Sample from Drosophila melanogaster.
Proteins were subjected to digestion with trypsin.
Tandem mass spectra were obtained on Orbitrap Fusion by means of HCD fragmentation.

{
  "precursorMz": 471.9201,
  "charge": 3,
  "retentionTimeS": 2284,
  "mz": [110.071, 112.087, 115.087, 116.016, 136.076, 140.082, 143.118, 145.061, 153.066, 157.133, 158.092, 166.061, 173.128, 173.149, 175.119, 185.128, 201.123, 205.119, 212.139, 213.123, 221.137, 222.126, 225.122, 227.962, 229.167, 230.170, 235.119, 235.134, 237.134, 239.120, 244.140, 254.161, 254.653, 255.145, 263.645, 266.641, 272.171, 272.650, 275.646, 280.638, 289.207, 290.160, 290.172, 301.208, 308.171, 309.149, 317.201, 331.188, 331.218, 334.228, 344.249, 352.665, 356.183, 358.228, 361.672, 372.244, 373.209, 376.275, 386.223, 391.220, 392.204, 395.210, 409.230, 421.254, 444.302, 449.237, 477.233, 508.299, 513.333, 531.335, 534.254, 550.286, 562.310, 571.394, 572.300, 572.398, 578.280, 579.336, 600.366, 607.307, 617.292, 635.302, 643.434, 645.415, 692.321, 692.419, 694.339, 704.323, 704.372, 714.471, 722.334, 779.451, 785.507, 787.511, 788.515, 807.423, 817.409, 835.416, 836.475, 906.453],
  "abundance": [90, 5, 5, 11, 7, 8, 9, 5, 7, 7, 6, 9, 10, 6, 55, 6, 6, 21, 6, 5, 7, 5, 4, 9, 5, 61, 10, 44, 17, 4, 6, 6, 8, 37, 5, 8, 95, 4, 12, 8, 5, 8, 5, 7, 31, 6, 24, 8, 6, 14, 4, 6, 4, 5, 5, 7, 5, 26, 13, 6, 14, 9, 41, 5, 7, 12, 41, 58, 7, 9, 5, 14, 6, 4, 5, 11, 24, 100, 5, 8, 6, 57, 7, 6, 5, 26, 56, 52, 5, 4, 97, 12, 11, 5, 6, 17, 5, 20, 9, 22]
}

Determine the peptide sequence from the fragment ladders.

The neutral mass of the precursor (m/z 471.9201, 3+) is 1412.738 Da.

In the y series, reading runs from the C-terminus and begins at water plus a proton (19.018):
y1 175.119: +156.101 = R
y2 272.171: +97.052 = P
y3 409.230: +137.059 = H
y4 508.299: +99.069 = V
y5 579.336: +71.037 = A
y6 692.419: +113.083 = L/I
y7 779.451: +87.032 = S
y8 836.475: +57.024 = G
What remains between the final y ion and the whole peptide (MH+)? 577.27 = an unassigned stretch

b series, N-terminal end first, starting from the mass of a proton (1.007):
b1 317.201: +316.194 = S with the terminal +229.16
b2 477.233: +160.032 = C(+57.02)
b3 578.280: +101.047 = T
b4 635.302: +57.022 = G
b5 722.334: +87.032 = S
b6 835.416: +113.082 = L/I
b7 906.453: +71.037 = A

Peptide: [TMT6plex]-SC[Carbamidomethyl]TGSLAVHPR | calculated mass: 1412.740 Da. The ladders do not distinguish L from I.

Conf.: 99%
Peak annotations:
ion	m/z
immonium H	110.071
immonium R-NH3	112.087
internal-GS	145.061
internal-LA-CO	157.133
y1-NH3+	158.092
internal-SL-CO	173.128
y1+	175.119
internal-LA	185.128
internal-SL	201.123
y3++	205.119
cleaved tag	230.170
internal-HP	235.119
internal-VH	237.134
y2-H2O+	254.161
y4++	254.653
y2-NH3+	255.145
y2+	272.171
a1+	289.207
y5++	290.172
internal-AVH	308.171
b1+	317.201
y3-H2O+	391.220
y3-NH3+	392.204
y3+	409.230
internal-LAVH	421.254
a2+	449.237
b2+	477.233
y4+	508.299
a3+	550.286
y5-NH3+	562.310
b3+	578.280
y5+	579.336
a4+	607.307
b4-H2O+	617.292
b4+	635.302
y6+	692.419
a5+	694.339
b5-H2O+	704.323
b5+	722.334
y7+	779.451
a6+	807.423
b6-H2O+	817.409
b6+	835.416
y8+	836.475
b7+	906.453